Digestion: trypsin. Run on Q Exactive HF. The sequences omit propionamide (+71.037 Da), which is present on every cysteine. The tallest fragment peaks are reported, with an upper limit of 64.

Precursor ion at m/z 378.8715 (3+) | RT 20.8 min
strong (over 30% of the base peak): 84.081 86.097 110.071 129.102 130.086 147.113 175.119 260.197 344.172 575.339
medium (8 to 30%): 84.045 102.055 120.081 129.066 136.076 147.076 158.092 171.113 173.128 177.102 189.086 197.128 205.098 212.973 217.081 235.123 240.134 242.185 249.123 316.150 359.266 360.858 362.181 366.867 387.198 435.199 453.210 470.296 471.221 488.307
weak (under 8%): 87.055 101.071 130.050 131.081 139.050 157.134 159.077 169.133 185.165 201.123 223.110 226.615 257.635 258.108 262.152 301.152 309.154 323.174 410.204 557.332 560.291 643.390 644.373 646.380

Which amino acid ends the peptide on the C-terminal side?
Lysine, K.

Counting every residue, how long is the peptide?
11 residues in total.

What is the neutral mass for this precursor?
Computed: 1133.593 Da. Method: (m/z − 1.00728) × 3.

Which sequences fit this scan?
EKGSSASEVLK (firm)

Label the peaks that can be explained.
imm. E-H2O at 84.045; imm. K-NH3 at 84.081; imm. L/I at 86.097; a1 at 102.055; y1-H2O at 129.102; y1-NH3 at 130.086; y1 at 147.113; b2-H2O at 240.134; y2-H2O at 242.185; y2 at 260.197; int(SEV) at 316.150; y3 at 359.266; y4-H2O at 470.296; b5-H2O at 471.221; y4 at 488.307; y5-H2O at 557.332; y5 at 575.339; y6 at 646.380

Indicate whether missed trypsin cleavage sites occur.
The peptide has 1, after K2.

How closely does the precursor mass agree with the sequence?
The theoretical value, m/z 378.8715, yields a relative error of -0.1 ppm.